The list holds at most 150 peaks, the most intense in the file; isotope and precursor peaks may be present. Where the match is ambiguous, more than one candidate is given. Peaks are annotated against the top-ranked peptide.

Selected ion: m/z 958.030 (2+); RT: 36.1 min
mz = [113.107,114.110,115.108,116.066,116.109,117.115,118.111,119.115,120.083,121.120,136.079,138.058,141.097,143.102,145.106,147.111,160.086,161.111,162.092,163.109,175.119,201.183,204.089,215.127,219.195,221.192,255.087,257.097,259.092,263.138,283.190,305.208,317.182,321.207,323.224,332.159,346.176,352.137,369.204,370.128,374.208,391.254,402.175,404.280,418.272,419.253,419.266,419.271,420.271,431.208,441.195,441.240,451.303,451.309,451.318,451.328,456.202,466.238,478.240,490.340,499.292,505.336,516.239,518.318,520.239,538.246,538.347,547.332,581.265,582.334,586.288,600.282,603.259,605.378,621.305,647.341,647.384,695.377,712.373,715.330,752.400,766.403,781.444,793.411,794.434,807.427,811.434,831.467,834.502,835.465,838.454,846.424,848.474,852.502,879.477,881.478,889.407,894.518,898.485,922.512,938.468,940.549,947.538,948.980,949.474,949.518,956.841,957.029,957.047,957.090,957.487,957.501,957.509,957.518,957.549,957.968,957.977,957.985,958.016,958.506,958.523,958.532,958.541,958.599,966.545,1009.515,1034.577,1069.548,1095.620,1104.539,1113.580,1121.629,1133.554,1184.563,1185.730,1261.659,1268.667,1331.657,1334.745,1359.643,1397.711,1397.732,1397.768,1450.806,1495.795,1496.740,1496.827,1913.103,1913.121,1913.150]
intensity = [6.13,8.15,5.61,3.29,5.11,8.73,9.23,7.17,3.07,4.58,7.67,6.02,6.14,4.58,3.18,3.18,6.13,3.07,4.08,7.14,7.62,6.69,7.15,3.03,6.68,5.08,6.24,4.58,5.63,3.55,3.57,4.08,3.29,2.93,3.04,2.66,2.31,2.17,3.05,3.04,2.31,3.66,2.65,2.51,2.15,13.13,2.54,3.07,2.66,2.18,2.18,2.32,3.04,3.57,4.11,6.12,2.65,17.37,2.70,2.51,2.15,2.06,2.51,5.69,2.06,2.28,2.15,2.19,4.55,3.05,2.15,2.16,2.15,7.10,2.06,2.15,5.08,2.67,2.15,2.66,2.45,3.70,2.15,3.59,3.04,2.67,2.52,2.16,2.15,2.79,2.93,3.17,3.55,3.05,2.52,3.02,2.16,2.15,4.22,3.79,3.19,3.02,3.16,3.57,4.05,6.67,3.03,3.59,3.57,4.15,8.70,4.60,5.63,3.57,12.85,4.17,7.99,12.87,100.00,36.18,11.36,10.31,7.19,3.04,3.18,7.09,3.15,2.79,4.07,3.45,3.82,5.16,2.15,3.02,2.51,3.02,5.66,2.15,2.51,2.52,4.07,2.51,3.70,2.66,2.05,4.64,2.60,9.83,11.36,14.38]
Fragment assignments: y1 +R 175.12; y3 +YQ 466.24; y4 +D 581.27; y6 +IV 793.41; y8 +QL 1034.58; y10 +FS 1268.67; y11 +E 1397.71; y12 +V 1496.74; b1 +[iTRAQ8plex]-N 419.25; b2 +V 518.32; b4 +EF 794.43; b5 +S 881.48; b6 +Q 1009.52; b9 +LIV 1334.75; a1 391.25; prec-NH3^2 949.52; prec^2 958.02; reporter ion 113.11; reporter ion 114.11; reporter ion 115.11; reporter ion 116.11; reporter ion 117.12; reporter ion 118.11; reporter ion 119.12; reporter ion 121.12; prec^2 13C 958.52
Best match: [iTRAQ8plex]-NVEFSQLIVDYQR [99%]
Chemical formula: C79[13C]7H135N22[15N]O26 | Bond coverage: 10 of 12 | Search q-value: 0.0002 | Neutral mass: 1914.045 Da

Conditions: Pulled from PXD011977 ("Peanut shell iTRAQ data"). The sample was prepared from Arachis hypogaea. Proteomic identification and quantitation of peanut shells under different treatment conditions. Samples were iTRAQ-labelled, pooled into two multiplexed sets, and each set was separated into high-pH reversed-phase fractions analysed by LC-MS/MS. The proteins underwent trypsin digestion. Acquisition was done on TripleTOF 5600.